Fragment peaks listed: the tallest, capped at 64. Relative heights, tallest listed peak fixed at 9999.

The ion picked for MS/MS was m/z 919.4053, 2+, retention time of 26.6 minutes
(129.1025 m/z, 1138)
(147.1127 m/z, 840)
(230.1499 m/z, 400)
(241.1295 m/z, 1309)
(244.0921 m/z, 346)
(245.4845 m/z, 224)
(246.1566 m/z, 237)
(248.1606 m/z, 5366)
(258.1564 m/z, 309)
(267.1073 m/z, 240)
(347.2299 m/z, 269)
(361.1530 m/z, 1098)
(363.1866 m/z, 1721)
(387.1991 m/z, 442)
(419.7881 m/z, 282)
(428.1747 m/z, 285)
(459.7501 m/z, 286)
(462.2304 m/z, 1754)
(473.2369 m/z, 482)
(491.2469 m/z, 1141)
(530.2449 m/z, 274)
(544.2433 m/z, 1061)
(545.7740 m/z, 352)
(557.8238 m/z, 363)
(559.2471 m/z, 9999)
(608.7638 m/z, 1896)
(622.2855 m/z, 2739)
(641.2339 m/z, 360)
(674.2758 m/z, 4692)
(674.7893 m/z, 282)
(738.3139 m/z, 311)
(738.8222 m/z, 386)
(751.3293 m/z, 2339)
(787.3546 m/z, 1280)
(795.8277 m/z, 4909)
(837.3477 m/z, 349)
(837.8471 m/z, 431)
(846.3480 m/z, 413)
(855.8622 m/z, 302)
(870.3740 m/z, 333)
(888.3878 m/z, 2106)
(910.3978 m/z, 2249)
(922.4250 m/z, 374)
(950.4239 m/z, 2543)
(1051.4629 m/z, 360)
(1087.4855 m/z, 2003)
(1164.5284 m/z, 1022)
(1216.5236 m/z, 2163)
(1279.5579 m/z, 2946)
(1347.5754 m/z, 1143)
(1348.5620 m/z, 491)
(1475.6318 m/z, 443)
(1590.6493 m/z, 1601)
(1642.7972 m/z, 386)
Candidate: TREGN[Deamidated]DLYHEMQDTK - 0.99
Chemical formula: C75H116N22O30S
Theoretical neutral mass: 1836.7948 Da
Mass error: +0.7 ppm
Matched intensity: 90%
Bond coverage: 12 of 14
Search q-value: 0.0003
Precursor neutral mass: 1836.796 Da
Order taken from the database: T1-R2, G4-N5
Annotated peaks:
559.2471: b5
248.1606: y2
795.8277: b13++
674.2758: b6
1279.5579: y10
622.2855: y5
950.4239: b8
751.3293: y6
910.3978: prec-H2O++
1216.5236: b10
888.3878: y7
1087.4855: b9
608.7638: b10++
363.1866: y3
1590.6493: b13
241.1295: b2-NH3
787.3546: b7
1347.5754: b11
491.2469: y4
129.1025: y1-H2O
544.2433: b9++
1164.5284: y9
147.1127: y1
473.2369: y4-H2O
1475.6318: b12
387.1991: b3
837.8471: b14-NH3++
846.3480: b14++
230.1499: y2-H2O
738.8222: b12++ 13C
922.4250: a8
1051.4629: y8
837.3477: b14-H2O++
244.0921: internal QD
870.3740: y7-H2O
738.3139: b12++
258.1564: b2
267.1073: internal HE

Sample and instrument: The sample comes from Myxococcus xanthus DK 1622. Sample details: strain: DK1622 derivative. The proteins had been digested by trypsin. Analysis was carried out on Q Exactive.